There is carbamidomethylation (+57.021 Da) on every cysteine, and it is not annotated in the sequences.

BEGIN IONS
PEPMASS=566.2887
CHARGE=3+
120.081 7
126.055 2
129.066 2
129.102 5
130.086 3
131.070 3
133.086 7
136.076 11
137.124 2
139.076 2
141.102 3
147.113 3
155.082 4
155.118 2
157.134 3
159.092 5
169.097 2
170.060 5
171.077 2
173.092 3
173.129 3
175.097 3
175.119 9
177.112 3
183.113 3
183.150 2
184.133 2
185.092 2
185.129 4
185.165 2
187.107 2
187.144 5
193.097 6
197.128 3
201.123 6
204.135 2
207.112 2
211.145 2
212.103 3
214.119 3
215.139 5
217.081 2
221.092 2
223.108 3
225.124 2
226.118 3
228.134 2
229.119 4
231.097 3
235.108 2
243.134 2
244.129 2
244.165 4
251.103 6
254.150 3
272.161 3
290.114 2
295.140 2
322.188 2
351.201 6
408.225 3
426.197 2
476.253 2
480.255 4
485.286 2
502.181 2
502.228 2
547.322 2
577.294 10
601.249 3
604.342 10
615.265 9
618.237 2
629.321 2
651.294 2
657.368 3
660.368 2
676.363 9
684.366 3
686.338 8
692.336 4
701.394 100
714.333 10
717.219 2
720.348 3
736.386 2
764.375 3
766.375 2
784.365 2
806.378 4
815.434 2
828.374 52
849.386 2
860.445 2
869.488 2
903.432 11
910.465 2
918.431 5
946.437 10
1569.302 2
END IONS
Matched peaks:
ion	m/z
y1 +R	175.119
y5	547.322
y6 +G	604.342
y7 +P	701.394
y7^2	351.201
y9 +PA	869.488
b2 +LP	211.145
b5 +PM[Oxidation]C	615.265
b6 +V	714.333
b7 +N	828.374
y7-NH3	684.366
y13-H2O^2	686.338
b7-CH4SO	764.375
a2	183.150
int PA-CO	141.102
int PG	155.082
int PA	169.097
int TI-CO	187.144
int TI-H2O	197.128
int NP	212.103
int VN	214.119
int TI	215.139
int APG	226.118
int GTI-H2O	254.150
int GTI	272.161
int PPM[Oxidation]C	502.181
int PPM[Oxidation]CV	601.249
int PM[Oxidation]CVN	618.237
Top candidate: LPPM[Oxidation]CVNPAPGGTITR [0.99]
Mods: oxidation on M4
Chemical formula: C72H121N21O22S2
Theoretical neutral mass: 1695.8436 Da
Backbone bonds with an ion: 8 of 15
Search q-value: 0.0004
Measured neutral mass: 1695.844 Da

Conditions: Species listed for the study: Homo sapiens and Mus musculus. Experimental condition: strain: C2 myotubes; material: myotube lysate pull-down eluate (gel band). For digestion, trypsin was used. Which instrument? Q Exactive. Multiply charged fragments may be listed at their singly charged m/z, since the data were charge-deconvoluted.